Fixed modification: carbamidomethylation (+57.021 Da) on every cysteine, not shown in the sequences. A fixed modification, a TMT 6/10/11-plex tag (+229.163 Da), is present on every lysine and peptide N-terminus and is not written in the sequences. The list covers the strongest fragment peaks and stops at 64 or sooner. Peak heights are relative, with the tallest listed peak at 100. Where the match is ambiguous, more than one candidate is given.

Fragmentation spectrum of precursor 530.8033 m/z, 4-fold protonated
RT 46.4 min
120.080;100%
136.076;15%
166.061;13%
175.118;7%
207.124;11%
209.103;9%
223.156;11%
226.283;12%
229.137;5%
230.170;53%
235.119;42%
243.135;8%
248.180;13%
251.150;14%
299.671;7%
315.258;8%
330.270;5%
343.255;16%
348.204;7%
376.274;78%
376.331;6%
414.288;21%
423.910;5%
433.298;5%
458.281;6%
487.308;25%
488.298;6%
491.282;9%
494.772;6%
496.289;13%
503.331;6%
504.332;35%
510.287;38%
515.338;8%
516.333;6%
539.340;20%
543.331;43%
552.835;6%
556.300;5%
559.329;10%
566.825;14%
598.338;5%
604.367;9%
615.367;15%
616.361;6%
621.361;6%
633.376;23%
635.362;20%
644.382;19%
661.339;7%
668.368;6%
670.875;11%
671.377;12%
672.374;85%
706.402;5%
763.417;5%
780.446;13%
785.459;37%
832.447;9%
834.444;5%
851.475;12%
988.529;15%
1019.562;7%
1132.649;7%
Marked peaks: {"immonium F": 120.08, "int. PH-CO": 207.12, "int. HA": 209.10, "int. HI-CO": 223.16, "tag ion": 230.17, "int. PH": 235.12, "int. HI": 251.15, "a_1": 315.26, "b_1": 343.26, "int. LPH": 348.20, "y_1": 376.27, "b_2": 414.29, "b_9 3+": 423.91, "y_2-NH3": 487.31, "y_6 2+": 494.77, "y_2": 504.33, "b_7 2+": 510.29, "a_3": 515.34, "b_3": 543.33, "int. PHIHA": 556.30, "b_8 2+": 566.83, "y_3-H2O": 615.37, "y_3": 633.38, "b_9 2+": 635.36, "a_4": 644.38, "y_9 2+": 668.37, "b_10 2+": 670.88, "b_10 2+ 13C": 671.38, "b_4": 672.37, "y_4-NH3": 763.42, "y_4": 780.45, "b_5": 785.46, "y_5-NH3": 834.44, "y_5": 851.48, "y_6": 988.53, "b_7": 1019.56, "b_8": 1132.65}
Top candidate: LAEELPHIHAFEQK
Conf.: 99%
Modified residues: only the fixed ones; Mass error: +0.4 ppm; Explained intensity: 79%; Bond coverage: 12 of 13; Source protein: BolA-like protein 2 (BOLA2, Q9H3K6); Protein positions: 60-73; Species: Homo sapiens; Cleavage: one end was not made by the enzyme; Order not fixed by the main ion series: P6-H7

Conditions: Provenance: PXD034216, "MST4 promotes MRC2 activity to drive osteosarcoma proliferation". The analysed material came from Homo sapiens. Conditions of this sample: strain: SaOS-2; material: osteosarcoma cells; tmt mix: MST4 overexpression and empty vector control, three replicates each. Enzymatic digestion was performed using trypsin. MS/MS on Orbitrap Fusion, fragmentation by HCD.